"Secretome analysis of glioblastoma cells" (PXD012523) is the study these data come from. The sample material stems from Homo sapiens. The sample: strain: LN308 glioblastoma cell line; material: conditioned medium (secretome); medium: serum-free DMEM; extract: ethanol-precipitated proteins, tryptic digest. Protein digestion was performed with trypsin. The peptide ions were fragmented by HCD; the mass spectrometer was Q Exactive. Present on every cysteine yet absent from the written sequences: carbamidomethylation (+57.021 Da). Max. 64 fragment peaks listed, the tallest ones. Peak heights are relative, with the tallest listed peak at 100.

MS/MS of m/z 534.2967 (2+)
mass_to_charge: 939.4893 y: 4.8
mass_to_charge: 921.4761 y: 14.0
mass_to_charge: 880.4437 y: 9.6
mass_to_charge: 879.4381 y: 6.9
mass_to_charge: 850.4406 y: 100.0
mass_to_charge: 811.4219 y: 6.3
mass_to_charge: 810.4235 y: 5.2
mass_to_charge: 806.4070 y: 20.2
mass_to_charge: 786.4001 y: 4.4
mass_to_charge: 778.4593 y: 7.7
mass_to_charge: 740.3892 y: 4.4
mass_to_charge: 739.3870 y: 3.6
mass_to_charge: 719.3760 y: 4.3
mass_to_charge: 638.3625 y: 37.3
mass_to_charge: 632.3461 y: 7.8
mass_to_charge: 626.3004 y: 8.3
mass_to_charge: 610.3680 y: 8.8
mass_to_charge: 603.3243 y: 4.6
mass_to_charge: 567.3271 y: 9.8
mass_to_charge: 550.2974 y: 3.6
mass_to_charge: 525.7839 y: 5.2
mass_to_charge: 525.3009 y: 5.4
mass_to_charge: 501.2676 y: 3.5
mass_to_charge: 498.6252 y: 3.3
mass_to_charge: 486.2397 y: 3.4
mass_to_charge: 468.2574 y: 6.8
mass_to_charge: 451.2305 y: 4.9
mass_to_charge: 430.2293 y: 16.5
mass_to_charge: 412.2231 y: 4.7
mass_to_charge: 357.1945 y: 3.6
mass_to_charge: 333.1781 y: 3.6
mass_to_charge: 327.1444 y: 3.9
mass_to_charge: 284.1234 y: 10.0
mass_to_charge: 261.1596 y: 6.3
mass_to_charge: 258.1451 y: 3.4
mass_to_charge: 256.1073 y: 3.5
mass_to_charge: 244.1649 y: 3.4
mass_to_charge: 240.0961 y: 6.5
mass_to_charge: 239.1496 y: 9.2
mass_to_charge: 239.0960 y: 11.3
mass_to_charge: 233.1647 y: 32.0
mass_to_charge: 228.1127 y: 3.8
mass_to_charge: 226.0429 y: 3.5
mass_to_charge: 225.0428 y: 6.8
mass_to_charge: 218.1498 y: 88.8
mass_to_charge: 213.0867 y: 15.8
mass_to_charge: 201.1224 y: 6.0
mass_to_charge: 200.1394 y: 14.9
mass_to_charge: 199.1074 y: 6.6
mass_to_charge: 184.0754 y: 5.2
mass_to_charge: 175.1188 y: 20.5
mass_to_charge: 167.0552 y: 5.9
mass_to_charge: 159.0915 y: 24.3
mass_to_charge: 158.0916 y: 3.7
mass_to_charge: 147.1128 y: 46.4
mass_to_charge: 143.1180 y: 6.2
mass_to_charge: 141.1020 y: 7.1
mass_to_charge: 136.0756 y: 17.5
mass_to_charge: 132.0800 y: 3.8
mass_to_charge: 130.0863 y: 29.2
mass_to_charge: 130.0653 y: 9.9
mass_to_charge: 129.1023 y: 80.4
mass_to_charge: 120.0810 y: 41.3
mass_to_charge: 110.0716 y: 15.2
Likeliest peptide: [+26.0157]-VRGEVAPDAK
Reliability: 0.85
Alternative assignments: none close
PTMs: an acetaldehyde adduct on the N-terminus; Monoisotopic mass: 1066.5771 Da; Precursor error: +1.6 ppm; Backbone bonds with an ion: 7 of 9; Taxon: Homo sapiens; Order not fixed by the main ion series: V1-R2, G3-E4
What each peak is:
ion	m/z
y1+	147.1128
y2+	218.1498
y3+	333.1781
y4+	430.2293
y5+	501.2676
y8+	786.4001
b4+	468.2574
b5+	567.3271
b6+	638.3625
b8+	850.4406
b9+	921.4761
y1-H2O+	129.1023
y1-NH3+	130.0863
y2-H2O+	200.1394
y2-NH3+	201.1224
y4-H2O+	412.2231
b4-NH3+	451.2305
b5-NH3+	550.2974
a6+	610.3680
p-NH3++	525.7839
internal PD	213.0867
internal APD	284.1234